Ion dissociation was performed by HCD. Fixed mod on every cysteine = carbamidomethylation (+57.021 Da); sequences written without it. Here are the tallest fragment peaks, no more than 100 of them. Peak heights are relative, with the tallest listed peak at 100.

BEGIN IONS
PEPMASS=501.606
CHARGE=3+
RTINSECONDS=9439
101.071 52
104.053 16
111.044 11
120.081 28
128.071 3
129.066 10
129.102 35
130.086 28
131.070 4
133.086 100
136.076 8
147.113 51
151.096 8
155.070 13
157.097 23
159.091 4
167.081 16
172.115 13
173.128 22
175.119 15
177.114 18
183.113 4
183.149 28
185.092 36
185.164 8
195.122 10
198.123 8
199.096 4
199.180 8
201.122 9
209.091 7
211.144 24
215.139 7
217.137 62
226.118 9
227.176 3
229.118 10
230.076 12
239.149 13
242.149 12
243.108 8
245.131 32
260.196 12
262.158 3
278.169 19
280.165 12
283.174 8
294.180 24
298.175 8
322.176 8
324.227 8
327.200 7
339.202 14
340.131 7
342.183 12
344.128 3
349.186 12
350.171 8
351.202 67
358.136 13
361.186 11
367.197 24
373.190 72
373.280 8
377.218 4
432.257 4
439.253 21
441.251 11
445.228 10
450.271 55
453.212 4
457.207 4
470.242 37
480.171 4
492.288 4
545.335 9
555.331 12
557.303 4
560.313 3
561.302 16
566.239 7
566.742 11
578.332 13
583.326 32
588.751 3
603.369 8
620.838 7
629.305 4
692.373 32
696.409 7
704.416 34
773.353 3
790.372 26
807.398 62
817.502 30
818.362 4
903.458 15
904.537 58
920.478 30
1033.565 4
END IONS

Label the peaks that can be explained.
101.071 imm Q; 104.053 imm M; 120.081 imm F; 129.102 y1-H2O; 130.086 y1-NH3; 147.113 y1; 157.097 int(VG); 183.149 int(PL-CO); 198.123 int(QP-CO); 199.180 int(LL-CO); 201.122 int(LD-CO); 211.144 int(PL); 217.137 a2; 226.118 int(QP); 227.176 int(LL); 229.118 int(LD); 230.076 int(DN); 242.149 int(LQ); 243.108 int(NQ); 245.131 b2; 294.180 y2; 324.227 int(PLL); 339.202 int(LQP); 351.202 y3; 358.136 int(DNQ); 373.190 b3; 432.257 y4-H2O; 439.253 int(PLLD); 450.271 y4; 453.212 b4-NH3; 457.207 int(DNQV); 470.242 b4; 555.331 a5; 557.303 y10-NH3(2+); 561.302 y5-NH3; 578.332 y5; 583.326 b5; 620.838 y11-H2O(2+); 692.373 y6; 696.409 b6; 790.372 y7-NH3; 807.398 y7; 903.458 y8-NH3; 920.478 y8; 1033.565 y9

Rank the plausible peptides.
MLQPLLDNQVGFK, very strong

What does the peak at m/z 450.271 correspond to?
The identity of the m/z 450.271 peak is y4: the last 4 residues (VGFK), charge 1+.

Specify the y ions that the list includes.
y1, y2, y3, y4, y5, y6, y7, y8 and y9.

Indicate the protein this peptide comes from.
Proteasome subunit beta type-1 (PSMB1, P20618), residues 172 to 184.

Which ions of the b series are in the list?
b2, b3, b4, b5 and b6.